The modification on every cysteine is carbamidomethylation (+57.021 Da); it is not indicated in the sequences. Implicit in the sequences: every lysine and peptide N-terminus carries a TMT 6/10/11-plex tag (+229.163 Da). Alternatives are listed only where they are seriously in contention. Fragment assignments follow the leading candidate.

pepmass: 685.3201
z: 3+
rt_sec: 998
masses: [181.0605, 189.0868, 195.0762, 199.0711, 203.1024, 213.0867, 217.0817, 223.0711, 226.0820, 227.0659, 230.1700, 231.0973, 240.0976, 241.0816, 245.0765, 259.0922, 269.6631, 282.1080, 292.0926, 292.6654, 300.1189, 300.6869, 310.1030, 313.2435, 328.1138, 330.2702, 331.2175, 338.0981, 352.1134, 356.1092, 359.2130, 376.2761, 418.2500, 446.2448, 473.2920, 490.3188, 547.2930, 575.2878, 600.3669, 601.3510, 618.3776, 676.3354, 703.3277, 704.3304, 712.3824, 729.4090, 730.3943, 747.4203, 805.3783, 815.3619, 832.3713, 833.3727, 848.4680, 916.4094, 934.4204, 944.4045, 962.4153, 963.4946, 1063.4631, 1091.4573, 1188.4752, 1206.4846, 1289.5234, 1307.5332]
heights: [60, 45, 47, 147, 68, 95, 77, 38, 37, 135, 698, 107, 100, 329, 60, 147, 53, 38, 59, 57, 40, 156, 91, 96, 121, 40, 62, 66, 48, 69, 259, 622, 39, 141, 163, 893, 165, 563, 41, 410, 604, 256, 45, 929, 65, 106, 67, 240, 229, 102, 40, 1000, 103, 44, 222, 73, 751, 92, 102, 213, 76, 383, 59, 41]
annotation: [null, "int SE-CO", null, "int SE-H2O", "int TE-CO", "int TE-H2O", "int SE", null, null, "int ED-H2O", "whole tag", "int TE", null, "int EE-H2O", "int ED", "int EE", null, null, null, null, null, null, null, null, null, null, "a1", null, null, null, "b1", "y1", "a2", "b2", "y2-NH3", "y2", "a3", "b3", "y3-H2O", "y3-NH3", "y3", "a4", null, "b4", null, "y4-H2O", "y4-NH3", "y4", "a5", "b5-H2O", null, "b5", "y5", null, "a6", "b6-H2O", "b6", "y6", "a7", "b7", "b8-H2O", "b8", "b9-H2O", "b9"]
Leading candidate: ESEEEEEDTEQNK, probability 99%
Modifications: only the fixed ones; Precursor mass error: +0.4 ppm; Protein's organism: Rattus norvegicus; Residues the ladder does not order: none

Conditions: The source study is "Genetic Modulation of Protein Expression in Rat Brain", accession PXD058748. The specimen is from Rattus norvegicus. Sample conditions: material: whole brain. Proteins were proteolysed with trypsin. Fragment spectra were generated by HCD and measured on Orbitrap Fusion.